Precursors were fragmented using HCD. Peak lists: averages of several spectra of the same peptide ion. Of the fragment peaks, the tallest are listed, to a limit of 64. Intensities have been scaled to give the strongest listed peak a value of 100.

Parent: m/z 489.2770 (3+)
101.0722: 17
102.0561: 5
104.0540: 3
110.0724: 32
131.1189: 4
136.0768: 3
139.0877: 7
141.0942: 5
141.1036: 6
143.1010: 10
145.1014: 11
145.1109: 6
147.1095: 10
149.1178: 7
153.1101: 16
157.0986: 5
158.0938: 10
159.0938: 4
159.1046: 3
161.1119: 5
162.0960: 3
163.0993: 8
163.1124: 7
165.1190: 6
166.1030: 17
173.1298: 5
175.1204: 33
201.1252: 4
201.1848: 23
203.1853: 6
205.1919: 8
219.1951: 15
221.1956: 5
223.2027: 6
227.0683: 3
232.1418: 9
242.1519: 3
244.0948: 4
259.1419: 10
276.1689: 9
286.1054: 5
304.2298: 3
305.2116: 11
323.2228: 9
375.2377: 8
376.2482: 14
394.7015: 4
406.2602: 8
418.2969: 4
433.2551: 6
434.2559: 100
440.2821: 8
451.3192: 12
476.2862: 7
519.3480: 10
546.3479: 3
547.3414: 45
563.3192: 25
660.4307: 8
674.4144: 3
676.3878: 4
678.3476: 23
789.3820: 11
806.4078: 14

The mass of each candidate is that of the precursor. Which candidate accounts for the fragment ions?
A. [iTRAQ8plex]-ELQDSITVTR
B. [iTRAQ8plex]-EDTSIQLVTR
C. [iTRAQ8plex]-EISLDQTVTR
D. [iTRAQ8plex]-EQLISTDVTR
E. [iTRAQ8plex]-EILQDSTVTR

The answer is E. b and y ions matched in the spectrum: 7 for A, 4 for B, 6 for C, 5 for D and 10 for E.

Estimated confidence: very strong, 99%
Annotation:
175.1204: y(1)
276.1689: y(2)
375.2377: y(3)
476.2862: y(4)
563.3192: y(5)
678.3476: y(6)
806.4078: y(7)
434.2559: b(1)
547.3414: b(2)
660.4307: b(3)
158.0938: y(1)-NH3
259.1419: y(2)-NH3
789.3820: y(7)-NH3
394.7015: y(7)-H2O++
406.2602: a(1)
519.3480: a(2)
173.1298: internal TV-CO
201.1252: internal TV
242.1519: internal LQ
244.0948: internal QD
101.0722: imm Q
102.0561: imm E
305.2116: tag ion